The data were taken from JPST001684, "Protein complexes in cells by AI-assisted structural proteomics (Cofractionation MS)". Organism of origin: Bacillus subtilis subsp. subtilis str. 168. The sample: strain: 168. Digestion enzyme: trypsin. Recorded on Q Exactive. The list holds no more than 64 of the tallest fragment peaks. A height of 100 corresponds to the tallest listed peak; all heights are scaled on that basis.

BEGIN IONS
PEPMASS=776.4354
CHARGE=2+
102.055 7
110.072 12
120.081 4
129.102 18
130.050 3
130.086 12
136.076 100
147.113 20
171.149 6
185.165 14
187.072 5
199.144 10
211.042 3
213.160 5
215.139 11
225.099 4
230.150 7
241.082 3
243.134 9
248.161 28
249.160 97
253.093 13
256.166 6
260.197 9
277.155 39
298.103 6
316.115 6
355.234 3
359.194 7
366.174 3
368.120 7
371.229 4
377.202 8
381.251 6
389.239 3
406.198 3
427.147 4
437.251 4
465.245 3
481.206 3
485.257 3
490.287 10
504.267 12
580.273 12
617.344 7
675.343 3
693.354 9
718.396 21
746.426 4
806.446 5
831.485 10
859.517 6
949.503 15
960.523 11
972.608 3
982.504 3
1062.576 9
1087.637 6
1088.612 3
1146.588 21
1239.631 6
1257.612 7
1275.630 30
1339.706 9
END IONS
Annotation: 147.113 (y1 +K); 248.161 (y2 +T); 377.202 (y3 +E); 490.287 (y4 +L); 746.426 (y6 +E[Methyl]I); 859.517 (y7 +I); 972.608 (y8 +I); 1087.637 (y9 +D); 1339.706 (y11 +DH); 213.160 (b2 +LV); 465.245 (b4 +DH); 580.273 (b5 +D); 693.354 (b6 +I); 806.446 (b7 +I); 949.503 (b8 +E[Methyl]); 1062.576 (b9 +I); 129.102 (y1-18); 130.086 (y1-17); 230.150 (y2-18); 359.194 (y3-18); 675.343 (b6-18); 185.165 (a2); 437.251 (a4); 368.120 (int. DHD); 481.206 (int. DHDI); 102.055 (imm E); 110.072 (imm H)
Assignment: LVDHDIIE[Methyl]ILETK
Match probability: 90%
Calculated mass: 1550.8556 Da
Error: +0.4 ppm
Matched intensity: 33%
Bond coverage: 10 of 12
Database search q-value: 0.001
Protein: ATP-dependent 6-phosphofructokinase (pfkA, O34529)
Residues: 291-303
Organism: Bacillus subtilis
Neutral mass: 1550.856 Da
Residues whose order the peaks leave open: L1-V2, D3-H4